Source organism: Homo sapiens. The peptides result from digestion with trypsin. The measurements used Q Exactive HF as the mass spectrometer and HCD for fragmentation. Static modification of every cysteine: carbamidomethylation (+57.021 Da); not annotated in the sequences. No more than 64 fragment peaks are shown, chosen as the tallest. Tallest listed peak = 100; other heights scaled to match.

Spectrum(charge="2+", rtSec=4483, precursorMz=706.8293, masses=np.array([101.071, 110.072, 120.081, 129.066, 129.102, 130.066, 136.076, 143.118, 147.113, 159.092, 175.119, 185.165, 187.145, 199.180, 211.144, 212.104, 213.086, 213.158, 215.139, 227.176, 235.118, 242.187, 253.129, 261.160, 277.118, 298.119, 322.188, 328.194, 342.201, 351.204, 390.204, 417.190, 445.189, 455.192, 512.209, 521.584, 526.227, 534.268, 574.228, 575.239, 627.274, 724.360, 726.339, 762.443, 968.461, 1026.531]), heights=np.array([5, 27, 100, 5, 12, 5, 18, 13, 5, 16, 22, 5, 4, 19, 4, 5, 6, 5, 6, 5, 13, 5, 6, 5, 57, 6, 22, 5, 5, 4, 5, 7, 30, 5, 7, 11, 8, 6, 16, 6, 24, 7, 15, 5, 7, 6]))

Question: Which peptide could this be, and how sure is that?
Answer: (pyro)-QWFELVTASDHP
Estimated confidence: confident, 99%

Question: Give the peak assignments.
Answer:
253.129  y2
455.192  y4
526.227  y5
627.274  y6
726.339  y7
968.461  y9
298.119  b2
445.189  b3
574.228  b4
235.118  y2-H2O
417.190  a3
185.165  LV-CO internal
213.158  LV internal
277.118  FE internal
342.201  ELV internal
390.204  FEL internal
101.071  imm Q
110.072  imm H
120.081  imm F
159.092  imm W

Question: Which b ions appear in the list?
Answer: b2, b3 and b4.

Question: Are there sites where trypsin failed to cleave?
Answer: No, none.

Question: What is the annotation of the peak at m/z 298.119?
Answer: That peak, m/z 298.119, is b2: the first 2 residues (QW), charge 1+.

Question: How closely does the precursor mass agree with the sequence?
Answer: The error is +2.3 ppm relative to the theoretical m/z of 706.8277.